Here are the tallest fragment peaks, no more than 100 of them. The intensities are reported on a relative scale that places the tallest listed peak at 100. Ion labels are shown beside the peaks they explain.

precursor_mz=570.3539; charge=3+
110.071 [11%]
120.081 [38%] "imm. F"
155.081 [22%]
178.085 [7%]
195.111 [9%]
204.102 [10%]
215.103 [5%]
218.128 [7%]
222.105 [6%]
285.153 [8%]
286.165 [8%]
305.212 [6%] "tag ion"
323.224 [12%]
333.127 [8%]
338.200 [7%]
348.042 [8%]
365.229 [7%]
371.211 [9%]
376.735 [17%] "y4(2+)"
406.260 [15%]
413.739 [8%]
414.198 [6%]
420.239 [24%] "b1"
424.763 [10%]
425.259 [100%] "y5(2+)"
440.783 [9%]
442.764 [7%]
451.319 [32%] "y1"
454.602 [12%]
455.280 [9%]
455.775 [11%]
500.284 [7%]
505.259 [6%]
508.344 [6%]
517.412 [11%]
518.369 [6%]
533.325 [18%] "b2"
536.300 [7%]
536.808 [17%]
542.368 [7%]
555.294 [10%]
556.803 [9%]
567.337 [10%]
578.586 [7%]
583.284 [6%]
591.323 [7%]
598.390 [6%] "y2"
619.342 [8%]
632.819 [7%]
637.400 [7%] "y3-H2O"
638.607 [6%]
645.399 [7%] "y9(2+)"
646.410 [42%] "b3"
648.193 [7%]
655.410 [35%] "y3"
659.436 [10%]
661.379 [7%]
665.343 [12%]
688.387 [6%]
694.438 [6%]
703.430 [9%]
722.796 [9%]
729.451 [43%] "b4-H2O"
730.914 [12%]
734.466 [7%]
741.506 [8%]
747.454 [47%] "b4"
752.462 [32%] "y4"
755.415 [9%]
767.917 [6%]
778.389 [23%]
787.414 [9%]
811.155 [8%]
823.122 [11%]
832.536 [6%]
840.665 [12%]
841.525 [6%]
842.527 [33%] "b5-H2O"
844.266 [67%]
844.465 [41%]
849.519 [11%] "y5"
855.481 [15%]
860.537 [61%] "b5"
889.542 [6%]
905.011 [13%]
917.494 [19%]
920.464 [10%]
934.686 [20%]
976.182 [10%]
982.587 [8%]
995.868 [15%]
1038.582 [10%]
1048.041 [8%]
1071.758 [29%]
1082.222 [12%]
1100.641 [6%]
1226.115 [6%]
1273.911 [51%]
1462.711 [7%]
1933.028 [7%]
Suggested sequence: [TMTpro]-DLLTIPPGFK[TMTpro]
Probability correct: 99%
Modifications: a TMTpro tag on the N-terminus and a TMTpro tag on K10 | Formula: C69[13C]14H135N13[15N]4O20 | Calculated mass: 1708.0420 Da | Precursor error: -1.3 ppm | Bond coverage: 9 of 9 | Observed mass: 1708.040 Da | Order not fixed by the main ion series: none

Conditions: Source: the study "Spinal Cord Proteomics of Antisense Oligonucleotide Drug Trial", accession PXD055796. Sample source (organism): Homo sapiens. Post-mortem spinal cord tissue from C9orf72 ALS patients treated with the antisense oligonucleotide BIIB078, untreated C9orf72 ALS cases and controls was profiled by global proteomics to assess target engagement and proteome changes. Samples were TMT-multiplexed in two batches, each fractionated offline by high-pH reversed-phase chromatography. Conditions of this sample: run type: fraction series; material: spinal cord tissue; extract: high-pH reversed-phase peptide fraction; fraction: 25. The protease used was trypsin. Fragmentation by HCD; spectra measured on Orbitrap Astral.